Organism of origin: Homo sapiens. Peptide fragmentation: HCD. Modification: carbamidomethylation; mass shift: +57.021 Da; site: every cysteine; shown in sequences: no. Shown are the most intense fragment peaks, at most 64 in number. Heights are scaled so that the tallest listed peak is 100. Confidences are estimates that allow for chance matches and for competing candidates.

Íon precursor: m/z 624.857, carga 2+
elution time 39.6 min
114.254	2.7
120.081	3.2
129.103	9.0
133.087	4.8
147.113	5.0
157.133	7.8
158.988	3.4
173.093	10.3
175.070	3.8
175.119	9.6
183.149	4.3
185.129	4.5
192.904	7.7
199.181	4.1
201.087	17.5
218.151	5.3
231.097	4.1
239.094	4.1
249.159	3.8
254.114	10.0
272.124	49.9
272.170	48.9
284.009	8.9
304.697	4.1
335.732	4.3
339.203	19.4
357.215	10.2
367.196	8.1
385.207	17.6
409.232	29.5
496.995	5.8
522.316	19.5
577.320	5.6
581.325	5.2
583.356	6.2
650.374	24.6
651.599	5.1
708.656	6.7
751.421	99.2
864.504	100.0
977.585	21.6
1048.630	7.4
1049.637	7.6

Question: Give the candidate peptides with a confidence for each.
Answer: EAAILTQLHPR
Est. probability: 0.99
Competing matches: none in contention

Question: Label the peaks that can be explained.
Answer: y1 175.119, y2 272.170, y3 409.232, y4 522.316, y5 650.374, y6 751.421, y7 864.504, y8 977.585, y9 1048.630, b2 201.087, b3 272.124, b4 385.207, b3-H2O 254.114, b4-H2O 367.196, b6-H2O 581.325, a2 173.093, a4 357.215, internal AI-CO 157.133, internal AI 185.129, y9 13C 1049.637

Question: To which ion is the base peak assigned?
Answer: mz=864.504; ion=y7; description=the last 7 residues (LTQLHPR), charge 1+

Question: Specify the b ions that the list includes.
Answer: b2, b3 and b4.

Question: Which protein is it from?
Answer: Exosome complex component RRP41 (EXOSC4, Q9NPD3), residues 108 to 118.

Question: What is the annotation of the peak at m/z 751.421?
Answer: The signal at m/z 751.421 is annotated y6: the last 6 residues (TQLHPR), charge 1+.